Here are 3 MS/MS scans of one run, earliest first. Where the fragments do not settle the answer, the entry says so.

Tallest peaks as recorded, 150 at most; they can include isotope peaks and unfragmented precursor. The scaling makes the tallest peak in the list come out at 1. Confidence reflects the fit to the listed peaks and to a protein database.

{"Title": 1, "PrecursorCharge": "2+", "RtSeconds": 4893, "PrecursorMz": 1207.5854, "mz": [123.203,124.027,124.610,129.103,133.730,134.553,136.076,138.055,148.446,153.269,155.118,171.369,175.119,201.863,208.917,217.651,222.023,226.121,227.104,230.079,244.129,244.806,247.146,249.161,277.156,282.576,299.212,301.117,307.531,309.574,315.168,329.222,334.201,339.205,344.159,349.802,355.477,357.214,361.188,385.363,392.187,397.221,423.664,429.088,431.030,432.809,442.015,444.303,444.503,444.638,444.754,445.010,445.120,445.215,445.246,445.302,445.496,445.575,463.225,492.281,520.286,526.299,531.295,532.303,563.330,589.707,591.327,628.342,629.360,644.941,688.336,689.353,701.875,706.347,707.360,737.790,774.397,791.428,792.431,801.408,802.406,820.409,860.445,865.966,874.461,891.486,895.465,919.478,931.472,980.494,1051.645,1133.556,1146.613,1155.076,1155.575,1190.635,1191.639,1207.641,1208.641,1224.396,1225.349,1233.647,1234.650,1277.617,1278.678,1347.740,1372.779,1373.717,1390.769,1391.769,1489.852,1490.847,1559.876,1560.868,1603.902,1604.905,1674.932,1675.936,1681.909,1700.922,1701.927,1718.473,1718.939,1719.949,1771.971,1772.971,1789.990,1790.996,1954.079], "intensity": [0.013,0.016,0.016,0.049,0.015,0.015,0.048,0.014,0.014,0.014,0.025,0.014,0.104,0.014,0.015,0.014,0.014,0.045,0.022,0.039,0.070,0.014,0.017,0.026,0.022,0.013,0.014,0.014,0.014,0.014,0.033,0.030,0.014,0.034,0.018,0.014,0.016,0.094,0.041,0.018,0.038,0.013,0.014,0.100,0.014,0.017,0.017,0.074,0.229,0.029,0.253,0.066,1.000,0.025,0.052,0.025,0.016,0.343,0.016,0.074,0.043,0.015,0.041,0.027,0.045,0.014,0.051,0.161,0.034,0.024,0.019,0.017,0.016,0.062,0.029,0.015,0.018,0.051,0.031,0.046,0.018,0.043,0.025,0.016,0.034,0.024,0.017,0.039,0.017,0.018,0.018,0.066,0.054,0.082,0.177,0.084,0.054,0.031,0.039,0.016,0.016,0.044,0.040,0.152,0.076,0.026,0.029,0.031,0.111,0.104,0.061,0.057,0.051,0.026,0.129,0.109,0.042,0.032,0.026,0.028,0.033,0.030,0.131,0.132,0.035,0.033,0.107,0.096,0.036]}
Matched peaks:
175.12  y1 +R
244.13  b2 +KD
357.21  b3 +L
520.29  b4 +Y
226.12  b2-H2O
227.10  b2-NH3
339.21  b3-H2O
329.22  a3
492.28  a4
136.08  immonium Y
Sequences that fit: {"KDLYTNTVLSGGTTMYPGMAHR isolated at M+1": "less likely"}

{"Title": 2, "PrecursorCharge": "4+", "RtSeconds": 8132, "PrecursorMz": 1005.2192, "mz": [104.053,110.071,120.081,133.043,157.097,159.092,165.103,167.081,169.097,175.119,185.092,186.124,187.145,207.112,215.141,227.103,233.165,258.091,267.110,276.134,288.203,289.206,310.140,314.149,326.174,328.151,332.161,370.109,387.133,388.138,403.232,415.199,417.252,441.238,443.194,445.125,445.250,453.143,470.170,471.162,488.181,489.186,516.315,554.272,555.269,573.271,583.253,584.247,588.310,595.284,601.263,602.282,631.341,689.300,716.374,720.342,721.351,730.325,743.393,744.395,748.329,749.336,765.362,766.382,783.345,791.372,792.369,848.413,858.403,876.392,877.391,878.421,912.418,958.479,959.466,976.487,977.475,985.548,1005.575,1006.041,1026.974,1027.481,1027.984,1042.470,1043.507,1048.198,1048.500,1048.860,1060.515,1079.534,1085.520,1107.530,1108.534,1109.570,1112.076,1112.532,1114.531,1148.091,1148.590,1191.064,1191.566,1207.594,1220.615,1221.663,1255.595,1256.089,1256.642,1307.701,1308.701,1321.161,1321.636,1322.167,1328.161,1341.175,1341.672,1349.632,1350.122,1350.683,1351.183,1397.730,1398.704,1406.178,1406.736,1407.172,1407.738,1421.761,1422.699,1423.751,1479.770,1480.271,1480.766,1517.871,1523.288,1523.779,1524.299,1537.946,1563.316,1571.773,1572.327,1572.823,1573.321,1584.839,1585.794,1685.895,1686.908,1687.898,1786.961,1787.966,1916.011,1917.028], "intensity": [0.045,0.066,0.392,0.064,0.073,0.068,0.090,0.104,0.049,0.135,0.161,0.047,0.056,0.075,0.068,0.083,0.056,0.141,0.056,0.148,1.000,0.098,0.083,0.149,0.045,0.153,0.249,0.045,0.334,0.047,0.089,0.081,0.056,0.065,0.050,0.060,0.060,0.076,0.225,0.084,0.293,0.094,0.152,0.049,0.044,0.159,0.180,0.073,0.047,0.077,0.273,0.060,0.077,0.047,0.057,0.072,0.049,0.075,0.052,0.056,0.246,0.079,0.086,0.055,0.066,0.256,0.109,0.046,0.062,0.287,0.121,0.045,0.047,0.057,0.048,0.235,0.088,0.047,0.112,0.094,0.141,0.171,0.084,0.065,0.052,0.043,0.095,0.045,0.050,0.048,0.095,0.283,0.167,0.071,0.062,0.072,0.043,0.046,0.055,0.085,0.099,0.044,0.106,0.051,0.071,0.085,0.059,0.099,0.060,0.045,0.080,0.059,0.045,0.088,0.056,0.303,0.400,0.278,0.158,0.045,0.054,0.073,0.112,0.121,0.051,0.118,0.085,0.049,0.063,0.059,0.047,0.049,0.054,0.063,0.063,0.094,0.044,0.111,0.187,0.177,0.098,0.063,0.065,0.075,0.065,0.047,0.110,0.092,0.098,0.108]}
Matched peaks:
175.12  y1 +R
288.20  y2 +I
403.23  y3 +D
516.32  y4 +I
631.34  y5 +D
791.37  y6 +C[Carbamidomethyl]
976.49  y7 +K[Carbamidomethyl]
1107.53  y8 +M
554.27  y8++
1220.62  y9 +I
1026.97  y16++
765.36  y19+++ +AGI
1191.06  y20++ +S
1255.60  y21++ +E
258.09  b2 +C[Carbamidomethyl]P
387.13  b3 +E
488.18  b4 +T
601.26  b5 +L
748.33  b6 +F
876.39  b7 +Q
958.48  y7-H2O
959.47  y7-NH3
470.17  b4-H2O
583.25  b5-H2O
730.33  b6-H2O
1042.47  b9-H2O
133.04  a1
573.27  a5
720.34  a6
157.10  internal-PS-CO
167.08  internal-PS-H2O
185.09  internal-PS
187.15  internal-TL-CO
215.14  internal-TL
227.10  internal-PE
267.11  internal-HE
276.13  internal-FQ
310.14  internal-PET-H2O
314.15  internal-PSF-H2O
328.15  internal-PET
332.16  internal-PSF
441.24  internal-PETL
104.05  immonium M
110.07  immonium H
120.08  immonium F
289.21  y2 M+1
388.14  b3 M+1
489.19  b4 M+1
721.35  a6 M+1
749.34  b6 M+1
792.37  y6 M+1
877.39  b7 M+1
1027.48  y16++ M+1
1027.98  y16++ M+2
1108.53  y8 M+1
1191.57  y20++ M+1
1256.09  y21++ M+1
Sequences that fit: {"C[Carbamidomethyl]PETLFQPSFIGMESAGIHETTYNSIMK[Carbamidomethyl]C[Carbamidomethyl]DIDIR": "highly likely"}
Modifications: carbamidomethylation on C1, carbamidomethylation on K28 and carbamidomethylation on C29

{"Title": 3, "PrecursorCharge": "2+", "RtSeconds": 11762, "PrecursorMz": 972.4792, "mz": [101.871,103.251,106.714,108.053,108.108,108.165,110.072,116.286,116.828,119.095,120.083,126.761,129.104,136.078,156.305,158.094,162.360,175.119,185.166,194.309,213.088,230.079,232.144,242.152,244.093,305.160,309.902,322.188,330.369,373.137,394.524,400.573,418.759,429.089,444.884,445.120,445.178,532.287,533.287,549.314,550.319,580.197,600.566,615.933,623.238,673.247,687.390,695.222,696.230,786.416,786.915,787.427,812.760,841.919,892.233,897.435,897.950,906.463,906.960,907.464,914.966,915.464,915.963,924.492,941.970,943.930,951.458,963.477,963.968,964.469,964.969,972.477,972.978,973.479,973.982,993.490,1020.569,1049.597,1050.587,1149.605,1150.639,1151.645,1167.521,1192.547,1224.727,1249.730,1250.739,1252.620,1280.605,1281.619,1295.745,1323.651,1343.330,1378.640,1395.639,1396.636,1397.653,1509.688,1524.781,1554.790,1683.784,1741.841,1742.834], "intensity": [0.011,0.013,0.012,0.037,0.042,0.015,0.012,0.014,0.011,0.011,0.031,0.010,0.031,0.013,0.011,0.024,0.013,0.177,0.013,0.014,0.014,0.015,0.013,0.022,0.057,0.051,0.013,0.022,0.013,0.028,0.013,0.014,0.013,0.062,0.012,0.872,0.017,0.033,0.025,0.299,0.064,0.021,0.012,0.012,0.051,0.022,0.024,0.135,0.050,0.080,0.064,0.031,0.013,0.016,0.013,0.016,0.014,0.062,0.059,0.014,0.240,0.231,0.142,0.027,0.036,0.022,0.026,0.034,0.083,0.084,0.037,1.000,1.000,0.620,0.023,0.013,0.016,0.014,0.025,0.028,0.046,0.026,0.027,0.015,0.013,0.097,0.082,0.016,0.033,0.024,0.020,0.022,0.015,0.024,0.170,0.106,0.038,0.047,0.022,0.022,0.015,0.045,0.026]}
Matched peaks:
175.12  y1 +R
322.19  y2 +F
549.31  y4 +NI
924.49  y7 +FID
1249.73  y10 +VLL
786.42  y13++ +GQD[Cation:Na]
914.97  y15++ +QE
244.09  b2 +DQ
373.14  b3 +E
695.22  b6 +GQD[Cation:Na]
1167.52  b10
1280.61  b11 +I
1395.64  b12 +D
1509.69  b13 +N
158.09  y1-NH3
305.16  y2-NH3
532.29  y4-NH3
1020.57  y8-NH3
1554.79  y13-NH3
841.92  y14-H2O++
906.46  y15-NH3++
1252.62  a11
963.48  p-H2O++
963.97  p-NH3++
972.48  p++
230.08  internal-DN
120.08  immonium F
550.32  y4 M+1
696.23  b6 M+1
786.92  y13++ M+1
906.96  y15-NH3++ M+1
907.46  y15-NH3++ M+2
915.46  y15++ M+1
915.96  y15++ M+2
964.47  p-NH3++ M+1
964.97  p-NH3++ M+2
972.98  p++ M+1
973.48  p++ M+2
973.98  p++ M+3
1250.74  y10 M+1
1281.62  b11 M+1
1396.64  b12 M+1
Sequences that fit: {"DQEGQDVLLFIDNIFR, carrying a sodium ion in place of a proton (+21.982 Da) at an undetermined site": "highly likely"}

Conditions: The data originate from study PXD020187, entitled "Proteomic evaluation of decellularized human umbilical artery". organism=Homo sapiens. Proteomic characterisation of human umbilical arteries before and after a detergent-based decellularization protocol, to judge preservation of extracellular matrix and cytoskeletal proteins for small diameter vascular grafts. Native (n=5) and decellularized (n=5) arteries were compared by label-free LC-MS/MS. Conditions of this sample: material: umbilical artery; treatment: native (not decellularized). Protein digestion was performed with trypsin. The measurements used LTQ as the mass spectrometer and HCD for fragmentation.